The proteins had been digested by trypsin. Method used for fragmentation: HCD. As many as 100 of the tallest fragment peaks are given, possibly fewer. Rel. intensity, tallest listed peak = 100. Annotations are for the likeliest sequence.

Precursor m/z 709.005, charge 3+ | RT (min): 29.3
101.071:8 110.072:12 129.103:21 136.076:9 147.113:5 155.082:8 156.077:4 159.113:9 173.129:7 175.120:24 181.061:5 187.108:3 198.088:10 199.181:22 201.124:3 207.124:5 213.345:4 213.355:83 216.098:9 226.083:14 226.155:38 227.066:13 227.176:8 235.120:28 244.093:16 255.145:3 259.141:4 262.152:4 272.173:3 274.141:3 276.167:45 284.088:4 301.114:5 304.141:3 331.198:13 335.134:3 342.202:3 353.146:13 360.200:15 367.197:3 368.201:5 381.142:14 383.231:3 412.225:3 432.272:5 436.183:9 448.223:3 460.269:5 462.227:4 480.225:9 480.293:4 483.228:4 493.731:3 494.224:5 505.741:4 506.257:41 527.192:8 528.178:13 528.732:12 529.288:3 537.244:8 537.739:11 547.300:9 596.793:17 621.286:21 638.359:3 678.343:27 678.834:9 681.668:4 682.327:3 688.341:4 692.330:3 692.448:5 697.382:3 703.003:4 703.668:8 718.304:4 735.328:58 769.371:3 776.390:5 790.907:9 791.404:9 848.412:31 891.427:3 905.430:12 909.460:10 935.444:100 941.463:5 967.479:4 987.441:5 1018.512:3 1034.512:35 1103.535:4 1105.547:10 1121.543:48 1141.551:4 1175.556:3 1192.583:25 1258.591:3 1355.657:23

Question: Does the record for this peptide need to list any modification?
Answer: Yes, report oxidation on M5.

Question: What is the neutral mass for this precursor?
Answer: 2123.993 Da, the result of (m/z minus 1.00728) times 3.

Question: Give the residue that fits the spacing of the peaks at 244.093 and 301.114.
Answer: Delta = 57.021; match: glycine (G) (residue mass 57.021).

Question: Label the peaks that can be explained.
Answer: {"101.07": "a1+", "110.07": "imm(H)", "155.08": "internal GP", "159.11": "internal SV-CO", "173.13": "internal SL-CO", "175.12": "y1+", "187.11": "internal SV", "201.12": "internal SL", "207.12": "internal PH-CO", "216.10": "a2+", "226.08": "b2-H2O+", "226.16": "internal PK", "227.07": "b2-NH3+", "235.12": "internal PH", "244.09": "b2+", "259.14": "y2-NH3+", "274.14": "internal SVS", "276.17": "y2+", "284.09": "b3-NH3+", "301.11": "b3+", "381.14": "b4-NH3+", "460.27": "internal PKPH", "493.73": "b9-H2O++", "494.22": "b9-NH3++", "506.26": "y4+", "527.19": "b5-H2O+", "528.18": "b5-NH3+", "537.24": "b10-H2O++", "537.74": "b10-NH3++", "547.30": "internal PKPHS", "621.29": "y5+", "703.00": "parent-H2O+++", "718.30": "y6-NH3+", "735.33": "y6+", "790.91": "y14++", "791.40": "y14++ isotope", "848.41": "y7+", "909.46": "y17-CH4SO++", "935.44": "y8+", "941.46": "y17++", "987.44": "b9-NH3+", "1034.51": "y9+", "1103.54": "y10-H2O+", "1121.54": "y10+", "1355.66": "y12+"}

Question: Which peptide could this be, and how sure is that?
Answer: QDGPM[Oxidation]PKPHSVSLNDTETR
How sure: 99%

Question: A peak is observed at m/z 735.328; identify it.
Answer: At m/z 735.328: y6+, corresponding to the last 6 residues (NDTETR), charge 1+.

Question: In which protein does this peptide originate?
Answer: Vesicle-associated membrane protein-associated protein A (VAPA, Q9P0L0, Homo sapiens), residues 155 to 173.

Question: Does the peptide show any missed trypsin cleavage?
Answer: Zero.